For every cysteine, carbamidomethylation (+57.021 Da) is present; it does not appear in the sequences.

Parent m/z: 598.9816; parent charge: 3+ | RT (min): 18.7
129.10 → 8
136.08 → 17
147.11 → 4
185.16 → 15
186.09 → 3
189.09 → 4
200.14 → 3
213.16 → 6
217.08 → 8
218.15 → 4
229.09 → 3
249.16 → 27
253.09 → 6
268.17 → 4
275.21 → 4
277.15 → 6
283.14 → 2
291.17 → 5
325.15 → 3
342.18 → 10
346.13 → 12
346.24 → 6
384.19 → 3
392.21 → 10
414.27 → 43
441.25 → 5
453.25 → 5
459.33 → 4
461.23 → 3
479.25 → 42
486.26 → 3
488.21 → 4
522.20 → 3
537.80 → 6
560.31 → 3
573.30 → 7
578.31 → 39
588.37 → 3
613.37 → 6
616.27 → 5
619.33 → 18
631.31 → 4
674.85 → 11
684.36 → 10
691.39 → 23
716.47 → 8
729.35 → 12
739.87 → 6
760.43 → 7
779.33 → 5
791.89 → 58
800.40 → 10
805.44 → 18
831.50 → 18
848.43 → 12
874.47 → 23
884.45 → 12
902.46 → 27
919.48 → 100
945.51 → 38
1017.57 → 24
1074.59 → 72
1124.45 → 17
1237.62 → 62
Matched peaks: 1074.59 y9 | 791.89 y13^2 | 1017.57 y8 | 619.33 y10^2 | 831.50 y7 | 136.08 imm. Y | 185.16 a2 | 848.43 y14^2 | 346.13 internal-SEE | 674.85 y11-H2O^2 | 129.10 y1-H2O | 716.47 y6 | 537.80 y9^2 | 739.87 y12-NH3^2 | 346.24 y3 | 213.16 b2 | 147.11 y1 | 459.33 y4 | 275.21 y2 | 588.37 y5 | 522.20 internal-YGWD | 486.26 internal-DKEI
ID: VLSEEYGWDKEIAKK (high)
Modified residues: none | Error: +1.7 ppm | Protein match: Elongation factor Tu, chloroplastic (PPAR00522_LOCUS3207, A0A6U0UDS7) | Protein positions: 621-635 | Measured neutral mass: 1793.923 Da

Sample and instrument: Organism: Polytomella sp. SAG 198.80. Total cell proteins stacked in 12% SDS-PAGE, in-gel trypsin digestion; nanoLC-MS/MS on Ultimate 3000 RSLCnano with C18 column (80 min gradient) and Q Exactive HF; label-free MS1 quantification. Sample details: strain: SAG 198.80; material: cells; medium: HBP medium with butyrate (1 gC/L); time: exponential growth phase. The peptides result from digestion with trypsin. Instrument of acquisition: Q Exactive HF.